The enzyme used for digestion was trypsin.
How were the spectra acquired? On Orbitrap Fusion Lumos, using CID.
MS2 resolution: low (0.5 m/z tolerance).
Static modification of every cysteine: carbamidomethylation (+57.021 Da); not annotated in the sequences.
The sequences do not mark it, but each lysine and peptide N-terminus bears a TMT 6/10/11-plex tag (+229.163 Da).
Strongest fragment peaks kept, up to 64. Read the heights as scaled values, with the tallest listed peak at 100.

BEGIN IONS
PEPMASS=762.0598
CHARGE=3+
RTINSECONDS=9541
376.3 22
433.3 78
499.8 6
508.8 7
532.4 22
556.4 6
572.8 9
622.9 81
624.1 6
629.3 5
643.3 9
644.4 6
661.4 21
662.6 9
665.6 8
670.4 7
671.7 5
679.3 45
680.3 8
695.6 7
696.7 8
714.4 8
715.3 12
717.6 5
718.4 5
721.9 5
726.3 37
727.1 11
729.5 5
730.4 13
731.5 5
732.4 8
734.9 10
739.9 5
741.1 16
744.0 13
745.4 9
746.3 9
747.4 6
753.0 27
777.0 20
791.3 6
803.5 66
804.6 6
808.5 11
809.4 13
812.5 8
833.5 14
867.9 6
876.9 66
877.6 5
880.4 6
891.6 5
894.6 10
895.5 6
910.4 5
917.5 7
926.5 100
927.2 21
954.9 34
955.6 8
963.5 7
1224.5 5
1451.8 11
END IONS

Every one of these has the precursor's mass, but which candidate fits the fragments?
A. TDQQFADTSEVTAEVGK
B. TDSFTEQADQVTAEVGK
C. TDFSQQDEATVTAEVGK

Candidate B. The b and y ion matches total 8 for A, 12 for B and 9 for C.

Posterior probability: 0.98
Assignments: y1 at 376.3, y2 at 433.3, y3 at 532.4, y4 at 661.4, y5 at 732.4, y6 at 833.5, b6 at 910.4, b9 at 1224.5, b11 at 1451.8, b11^2+ at 726.3, b12^2+ at 777.0, b13^2+ at 812.5, b15^2+ at 926.5, b16^2+ at 954.9, y4-H2O at 643.3, y5-H2O at 714.4, y5-NH3 at 715.3, b15-H2O^2+ at 917.5, b14^2+ or y14^2+ at 876.9, y4 M+1 at 662.6